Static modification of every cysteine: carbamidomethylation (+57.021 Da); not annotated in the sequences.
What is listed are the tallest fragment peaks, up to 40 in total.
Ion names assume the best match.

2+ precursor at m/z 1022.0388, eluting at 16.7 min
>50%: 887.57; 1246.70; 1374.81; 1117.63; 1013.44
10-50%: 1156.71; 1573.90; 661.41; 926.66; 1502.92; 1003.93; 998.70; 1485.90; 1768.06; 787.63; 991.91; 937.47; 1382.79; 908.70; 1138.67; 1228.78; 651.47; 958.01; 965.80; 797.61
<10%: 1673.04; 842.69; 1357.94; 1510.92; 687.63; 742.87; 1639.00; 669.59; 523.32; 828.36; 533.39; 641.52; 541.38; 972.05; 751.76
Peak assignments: 533.39 is y4; 661.41 is y5; 887.57 is y7; 1117.63 is y9; 1246.70 is y10; 1374.81 is y11; 1502.92 is y12; 1573.90 is y13; 787.63 is y13^2; 1673.04 is y14; 937.47 is y16^2; 965.80 is y17^2; 541.38 is b6; 669.59 is b7; 797.61 is b8; 926.66 is b9; 1156.71 is b11; 1382.79 is b13; 1510.92 is b14; 1639.00 is b15; 1768.06 is b16; 1228.78 is y10-18; 1485.90 is y12-17; 523.32 is b6-18; 651.47 is b7-18; 908.70 is b9-18; 1138.67 is b11-18; 641.52 is a7; 1013.44 is p-18^2
Candidate: IGTVVAQKETEPEKQETR [very strong]
Modifications: none | Chemical formula: C86H147N25O32 | Bond coverage: 13 of 17 | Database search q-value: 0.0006 | Neutral mass: 2042.063 Da

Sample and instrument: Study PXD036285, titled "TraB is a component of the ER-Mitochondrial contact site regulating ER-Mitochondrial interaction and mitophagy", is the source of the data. The sample was taken from Arabidopsis thaliana. Tandem affinity purification of a tagged ER protein (VAP27-1) from Arabidopsis cell suspension cultures to find interacting proteins, including the mitochondrial TraB family protein. Recorded for this sample: material: cell suspension culture; strain: PSB-D. Digested with trypsin. Data acquired on LTQ Orbitrap Velos. Fragment m/z values are accurate only to about 0.5.